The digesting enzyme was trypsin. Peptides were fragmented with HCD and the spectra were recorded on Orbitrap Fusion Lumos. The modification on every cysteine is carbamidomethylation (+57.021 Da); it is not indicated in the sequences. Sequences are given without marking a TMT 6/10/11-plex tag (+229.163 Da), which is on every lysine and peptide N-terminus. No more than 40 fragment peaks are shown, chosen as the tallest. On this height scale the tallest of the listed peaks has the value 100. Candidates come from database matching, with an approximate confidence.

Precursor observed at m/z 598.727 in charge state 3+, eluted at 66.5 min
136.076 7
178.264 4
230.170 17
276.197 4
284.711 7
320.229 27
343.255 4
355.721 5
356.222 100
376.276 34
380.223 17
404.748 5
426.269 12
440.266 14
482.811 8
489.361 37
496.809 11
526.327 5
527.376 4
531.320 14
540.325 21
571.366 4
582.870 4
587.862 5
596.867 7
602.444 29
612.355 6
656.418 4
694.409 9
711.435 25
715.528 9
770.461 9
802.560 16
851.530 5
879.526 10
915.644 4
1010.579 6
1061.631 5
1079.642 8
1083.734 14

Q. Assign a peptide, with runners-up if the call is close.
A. RPIDPALSLLIK
Match probability: 0.99

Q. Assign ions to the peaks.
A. 356.222: b4²⁺; 489.361: y2; 376.276: y1; 602.444: y3; 711.435: b4; 540.325: b8²⁺; 230.170: whole tag; 802.560: y5; 440.266: b6²⁺; 531.320: b8-H2O²⁺; 1083.734: y8; 496.809: b7²⁺; 879.526: b6; 694.409: b4-NH3; 715.528: y4; 1079.642: b8; 596.867: b9²⁺; 404.748: b5²⁺; 587.862: b9-H2O²⁺; 1061.631: b8-H2O; 851.530: a6; 915.644: y6